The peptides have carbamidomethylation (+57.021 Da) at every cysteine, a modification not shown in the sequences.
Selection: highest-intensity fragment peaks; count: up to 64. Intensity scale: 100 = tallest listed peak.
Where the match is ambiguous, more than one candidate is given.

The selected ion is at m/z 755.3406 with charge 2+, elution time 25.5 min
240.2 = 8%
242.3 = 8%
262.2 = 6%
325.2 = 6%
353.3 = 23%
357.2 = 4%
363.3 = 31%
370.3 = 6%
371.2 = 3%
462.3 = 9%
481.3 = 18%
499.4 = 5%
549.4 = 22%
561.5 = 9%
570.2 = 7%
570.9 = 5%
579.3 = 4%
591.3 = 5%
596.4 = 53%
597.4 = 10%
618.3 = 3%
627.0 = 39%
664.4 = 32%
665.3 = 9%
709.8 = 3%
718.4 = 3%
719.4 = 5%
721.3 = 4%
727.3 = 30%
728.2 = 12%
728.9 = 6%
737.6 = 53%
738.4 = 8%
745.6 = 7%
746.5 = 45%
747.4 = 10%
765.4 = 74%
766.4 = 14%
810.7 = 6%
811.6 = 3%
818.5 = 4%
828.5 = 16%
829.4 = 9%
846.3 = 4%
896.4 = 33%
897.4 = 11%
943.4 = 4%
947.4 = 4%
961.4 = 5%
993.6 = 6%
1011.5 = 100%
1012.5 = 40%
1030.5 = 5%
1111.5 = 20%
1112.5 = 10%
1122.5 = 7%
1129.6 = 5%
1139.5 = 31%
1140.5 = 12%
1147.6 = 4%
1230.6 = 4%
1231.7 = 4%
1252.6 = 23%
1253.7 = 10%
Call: EQLQDMTDSVTDK (0.99)
Modifications: none | Elemental formula: C60H100N16O27S | Error: +0.1 ppm | Intensity explained: 78% | Cleavages seen: 10 of 12 | Neutral mass: 1508.667 Da | Residues the ladder does not order: E1-Q2, D12-K13
Marked peaks: 240.2 is b2-18, 262.2 is y2, 353.3 is b3-18, 363.3 is y3, 371.2 is b3, 462.3 is y4, 481.3 is b4-18, 499.4 is b4, 549.4 is y5, 561.5 is y10-18^2, 596.4 is b5-18, 627.0 is y11^2, 664.4 is y6, 665.3 is y6 M+1, 727.3 is b6-18, 728.2 is b6-18 M+1, 746.5 is p-18^2, 765.4 is y7, 766.4 is y7 M+1, 818.5 is a7, 828.5 is b7-18, 846.3 is b7, 896.4 is y8, 897.4 is y8 M+1, 943.4 is b8-18, 961.4 is b8, 993.6 is y9-18, 1011.5 is y9, 1012.5 is y9 M+1, 1030.5 is b9-18, 1122.5 is y10-17, 1129.6 is b10-18, 1139.5 is y10, 1140.5 is y10 M+1, 1147.6 is b10, 1230.6 is b11-18, 1252.6 is y11, 1253.7 is y11 M+1

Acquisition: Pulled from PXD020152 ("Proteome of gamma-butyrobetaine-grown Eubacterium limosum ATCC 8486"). Organism(s): Eubacterium limosum. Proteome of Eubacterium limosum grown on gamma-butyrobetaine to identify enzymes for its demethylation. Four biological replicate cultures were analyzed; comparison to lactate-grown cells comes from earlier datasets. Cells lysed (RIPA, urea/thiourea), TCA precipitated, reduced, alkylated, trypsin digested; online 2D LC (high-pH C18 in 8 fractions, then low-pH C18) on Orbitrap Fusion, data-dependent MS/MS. Sample conditions: strain: ATCC 8486; genome: CP019962.1; material: cells; treatment: gamma-butyrobetaine as growth substrate; dose: 50 mM; medium: defined anaerobic low salt medium. Proteolytic enzyme: trypsin. The measurements were made on Orbitrap Fusion. Fragment m/z values are accurate only to about 0.5.